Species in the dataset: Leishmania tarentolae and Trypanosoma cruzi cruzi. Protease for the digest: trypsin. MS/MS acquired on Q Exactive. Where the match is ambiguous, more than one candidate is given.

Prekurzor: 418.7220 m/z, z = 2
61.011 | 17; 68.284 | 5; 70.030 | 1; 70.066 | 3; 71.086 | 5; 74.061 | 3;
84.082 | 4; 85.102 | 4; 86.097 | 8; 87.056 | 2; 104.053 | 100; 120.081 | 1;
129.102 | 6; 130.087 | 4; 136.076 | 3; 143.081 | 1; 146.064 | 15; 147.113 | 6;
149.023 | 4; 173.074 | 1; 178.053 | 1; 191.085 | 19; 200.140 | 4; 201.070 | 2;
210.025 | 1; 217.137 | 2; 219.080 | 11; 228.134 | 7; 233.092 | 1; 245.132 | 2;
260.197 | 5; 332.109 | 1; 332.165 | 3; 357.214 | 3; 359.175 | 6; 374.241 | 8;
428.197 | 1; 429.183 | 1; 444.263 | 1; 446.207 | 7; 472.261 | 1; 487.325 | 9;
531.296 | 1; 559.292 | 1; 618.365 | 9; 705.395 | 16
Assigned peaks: y1 +K at 147.113; y2 +I at 260.197; y3 +N at 374.241; y4 +L at 487.325; y5 +M at 618.365; y6 +S at 705.395; b2 +MS at 219.080; y1-H2O at 129.102; y1-NH3 at 130.087; y3-NH3 at 357.214; b2-H2O at 201.070; b3-H2O at 332.109; a2 at 191.085; internal LN-CO at 200.140; internal ML-CO at 217.137; internal LN at 228.134; internal ML at 245.132; internal SML at 332.165; internal MLN at 359.175; internal SMLN at 446.207; internal MLNI at 472.261; imm K-NH3 at 84.082; imm L/I at 86.097; imm N at 87.056; imm M at 104.053
Hits:
* MSMLNIK | 99%
Error: -0.2 ppm | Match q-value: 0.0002 | Observed mass: 835.429 Da | Order not shown by the fragments: none